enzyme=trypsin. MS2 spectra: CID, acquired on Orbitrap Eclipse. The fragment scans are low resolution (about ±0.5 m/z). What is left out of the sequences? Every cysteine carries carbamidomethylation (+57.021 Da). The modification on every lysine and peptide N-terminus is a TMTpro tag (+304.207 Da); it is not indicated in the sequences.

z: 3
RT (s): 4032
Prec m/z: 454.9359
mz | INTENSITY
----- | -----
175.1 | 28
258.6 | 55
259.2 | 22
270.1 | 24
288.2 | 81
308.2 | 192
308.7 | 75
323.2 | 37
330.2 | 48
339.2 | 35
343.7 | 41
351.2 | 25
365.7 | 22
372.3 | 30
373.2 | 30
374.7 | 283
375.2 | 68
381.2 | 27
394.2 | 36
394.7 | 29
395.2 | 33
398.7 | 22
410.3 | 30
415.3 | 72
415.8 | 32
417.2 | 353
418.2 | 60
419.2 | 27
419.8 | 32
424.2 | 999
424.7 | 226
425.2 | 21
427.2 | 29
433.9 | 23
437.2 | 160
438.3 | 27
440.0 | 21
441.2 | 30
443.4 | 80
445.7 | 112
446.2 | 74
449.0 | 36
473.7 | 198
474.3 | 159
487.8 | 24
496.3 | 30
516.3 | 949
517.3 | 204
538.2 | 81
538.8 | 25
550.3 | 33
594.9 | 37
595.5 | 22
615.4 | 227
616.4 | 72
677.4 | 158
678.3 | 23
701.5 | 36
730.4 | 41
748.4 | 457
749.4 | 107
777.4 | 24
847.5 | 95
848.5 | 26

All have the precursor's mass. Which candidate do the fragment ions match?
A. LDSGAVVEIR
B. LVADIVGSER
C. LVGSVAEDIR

The answer is A, LDSGAVVEIR. Tally of matched b and y ions: 14 for A, 6 for B and 8 for C.

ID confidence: 0.99
Labelled peaks:
175.1: y1
288.2: y2
417.2: y3
516.3: y4
615.4: y5
308.2: y5²⁺
343.7: y6²⁺
372.3: y7²⁺
677.4: b4
748.4: b5
374.7: b5²⁺
847.5: b6
424.2: b6²⁺
538.2: b8²⁺
730.4: b5-H2O
473.7: b7²⁺ or y9²⁺
517.3: y4+i
616.4: y5+i
678.3: b4+i
749.4: b5+i
848.5: b6+i